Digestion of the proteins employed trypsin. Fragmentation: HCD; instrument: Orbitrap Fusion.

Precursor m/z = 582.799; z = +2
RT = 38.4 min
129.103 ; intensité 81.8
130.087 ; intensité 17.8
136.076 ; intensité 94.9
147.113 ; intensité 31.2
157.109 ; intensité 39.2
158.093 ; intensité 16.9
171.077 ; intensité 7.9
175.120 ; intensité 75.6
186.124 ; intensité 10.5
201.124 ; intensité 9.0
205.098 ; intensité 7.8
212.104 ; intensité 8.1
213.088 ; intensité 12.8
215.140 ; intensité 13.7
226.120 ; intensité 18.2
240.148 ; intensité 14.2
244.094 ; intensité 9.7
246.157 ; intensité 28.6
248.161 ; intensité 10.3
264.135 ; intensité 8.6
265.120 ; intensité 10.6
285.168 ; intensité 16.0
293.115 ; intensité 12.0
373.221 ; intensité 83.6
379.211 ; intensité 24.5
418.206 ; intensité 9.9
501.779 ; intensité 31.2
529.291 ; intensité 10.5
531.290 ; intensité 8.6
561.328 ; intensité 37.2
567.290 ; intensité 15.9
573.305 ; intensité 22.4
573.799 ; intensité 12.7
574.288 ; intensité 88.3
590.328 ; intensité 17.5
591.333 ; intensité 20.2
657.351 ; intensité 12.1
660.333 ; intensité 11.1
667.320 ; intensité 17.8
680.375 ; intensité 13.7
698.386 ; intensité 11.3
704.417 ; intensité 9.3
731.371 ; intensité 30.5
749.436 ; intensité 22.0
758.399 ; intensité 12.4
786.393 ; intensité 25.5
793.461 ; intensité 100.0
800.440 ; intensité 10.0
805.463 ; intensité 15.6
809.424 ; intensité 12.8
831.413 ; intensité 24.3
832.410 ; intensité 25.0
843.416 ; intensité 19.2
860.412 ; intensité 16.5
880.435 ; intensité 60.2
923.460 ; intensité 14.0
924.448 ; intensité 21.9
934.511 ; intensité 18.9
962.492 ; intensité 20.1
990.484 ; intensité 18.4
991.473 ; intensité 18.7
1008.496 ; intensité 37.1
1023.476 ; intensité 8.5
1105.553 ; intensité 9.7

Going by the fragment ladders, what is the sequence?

Charge 2+ and m/z 582.799 put the neutral mass of the precursor at 1163.583 Da.

We read the y series from the C-terminus, starting from water plus a proton (19.018):
y1 175.120: +156.102 = R
y3 379.211: +204.091 = a gap that may be F + G (this step gives no order)
y? 880.435: +501.224 = a gap of unknown composition
y? 1008.496: +128.061 = Q
From the last y ion to the intact peptide (MH+): 156.09 = R

The b series goes from the N-terminus, and its starting value is a proton (1.007):
b2 285.168: +284.161 = a gap that may be Q + R (this step gives no order)
b4 529.291: +244.123 = a gap that may be F + P, or L/I + M (this step gives no order)
b5 657.351: +128.060 = Q
b6 786.393: +129.042 = E
b7 843.416: +57.023 = G
b8 990.484: +147.068 = F
Subtracting water and the last b ion from MH+: 156.10 = R

That gives RQ<244.123>QEGFR; these steps do not settle the rest.

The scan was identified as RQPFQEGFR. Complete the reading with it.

244.123: PF, 244.121 by calculation
Whole peptide: calculated 1163.584 Da, measured 1163.583.

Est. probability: 0.99
Annotation:
- precursor-NH3^2, 574.288
- y1, 175.120
- y7, 880.435
- y1-H2O, 157.109
- y8, 1008.496
- b6, 786.393
- y3, 379.211
- a8, 962.492
- b7, 843.416
- y8-NH3, 991.473
- b8, 990.484
- y1-NH3, 158.093
- b2, 285.168
- precursor-H2O^2, 573.799
- a6, 758.399
- b5, 657.351
- b4, 529.291